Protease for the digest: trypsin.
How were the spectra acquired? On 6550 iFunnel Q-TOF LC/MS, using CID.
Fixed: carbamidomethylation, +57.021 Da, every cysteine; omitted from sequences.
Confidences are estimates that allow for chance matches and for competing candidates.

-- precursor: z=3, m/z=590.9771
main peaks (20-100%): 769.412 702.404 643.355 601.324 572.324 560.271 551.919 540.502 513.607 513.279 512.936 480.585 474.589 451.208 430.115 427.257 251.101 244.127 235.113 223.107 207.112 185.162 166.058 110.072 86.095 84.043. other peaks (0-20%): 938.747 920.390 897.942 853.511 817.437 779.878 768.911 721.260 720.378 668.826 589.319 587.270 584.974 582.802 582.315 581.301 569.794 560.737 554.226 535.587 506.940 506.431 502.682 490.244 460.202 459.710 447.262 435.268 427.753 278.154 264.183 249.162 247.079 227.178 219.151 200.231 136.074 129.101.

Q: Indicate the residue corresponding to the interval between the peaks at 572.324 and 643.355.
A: Taking the difference yields 71.031, in agreement with alanine (A), residue mass 71.037.

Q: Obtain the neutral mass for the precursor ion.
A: The m/z less the proton mass (1.00728), all multiplied by 3, is 1769.909 Da.

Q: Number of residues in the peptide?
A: It has 15 residues.

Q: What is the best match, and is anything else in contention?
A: SFPHTYGQPLAHFLR, probability 99%

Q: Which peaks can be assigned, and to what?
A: y_3 +FLR = 435.268, y_4 +H = 572.324, y_5 +A = 643.355, y_7 +PL = 853.511, y_7++ = 427.257, y_10++ +YGQ = 601.324, y_12++ +HT = 720.378, y_12+++ = 480.585, y_13++ +P = 768.911, y_13+++ = 512.936, b_4++ = 235.113, b_8++ = 459.710, b_12++ = 668.826, y_4-NH3++ = 278.154, b_4-H2O = 451.208, a_2 = 207.112, precursor-H2O+++ = 584.974, immonium Q-NH3 = 84.043, immonium L/I = 86.095, immonium H = 110.072, immonium Y = 136.074